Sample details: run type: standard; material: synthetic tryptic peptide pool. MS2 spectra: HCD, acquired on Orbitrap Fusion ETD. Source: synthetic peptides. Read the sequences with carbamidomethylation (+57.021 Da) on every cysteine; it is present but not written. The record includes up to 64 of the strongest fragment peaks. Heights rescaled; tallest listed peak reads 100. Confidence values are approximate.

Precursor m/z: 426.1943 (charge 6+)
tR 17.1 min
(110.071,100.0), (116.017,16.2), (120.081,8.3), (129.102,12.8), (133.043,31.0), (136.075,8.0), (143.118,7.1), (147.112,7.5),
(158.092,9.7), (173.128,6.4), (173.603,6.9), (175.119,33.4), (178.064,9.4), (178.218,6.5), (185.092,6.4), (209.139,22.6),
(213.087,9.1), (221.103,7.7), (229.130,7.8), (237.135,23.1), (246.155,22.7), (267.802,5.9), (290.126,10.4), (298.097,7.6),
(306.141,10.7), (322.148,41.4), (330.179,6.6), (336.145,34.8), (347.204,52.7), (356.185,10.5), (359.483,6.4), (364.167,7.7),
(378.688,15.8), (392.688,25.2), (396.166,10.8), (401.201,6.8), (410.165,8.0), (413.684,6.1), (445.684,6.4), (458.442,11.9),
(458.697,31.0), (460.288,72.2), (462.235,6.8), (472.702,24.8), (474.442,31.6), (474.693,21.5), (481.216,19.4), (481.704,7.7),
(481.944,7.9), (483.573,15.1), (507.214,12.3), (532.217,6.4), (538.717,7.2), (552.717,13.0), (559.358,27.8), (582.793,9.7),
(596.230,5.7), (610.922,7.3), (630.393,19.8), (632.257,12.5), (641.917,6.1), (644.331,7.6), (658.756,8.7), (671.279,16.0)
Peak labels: imm(H) (110.071) | y4+ (460.288) | y3+ (347.204) | b5++ (336.145) | y1+ (175.119) | imm(C(cam)) (133.043) | y5+ (559.358) | b6++ (392.688) | b7++ (472.702) | b2+ (237.135) | y2+ (246.155) | a2+ (209.139) | y6+ (630.393) | b5+ (671.279) | y13+++ (483.573) | b8++ (552.717) | b3-H2O+ (356.185) | y1-NH3+ (158.092) | int. PD (213.087) | b10++ (658.756) | y2-NH3+ (229.130) | int. HC (298.097) | y3-NH3+ (330.179) | int. PD-CO (185.092)
Rank 1: HVHCHLCCPDGHM(ox)QHAVLTAR
Confidence: 0.99
Modified residues: oxidation on M13
Molecular formula: C104H162N38O30S4
Theoretical neutral mass: 2551.1202 Da
Matched intensity: 57%
Backbone bonds with an ion: 12 of 20
Order taken from the database: H1-V2, H3-H5, P9-D10, G11-H15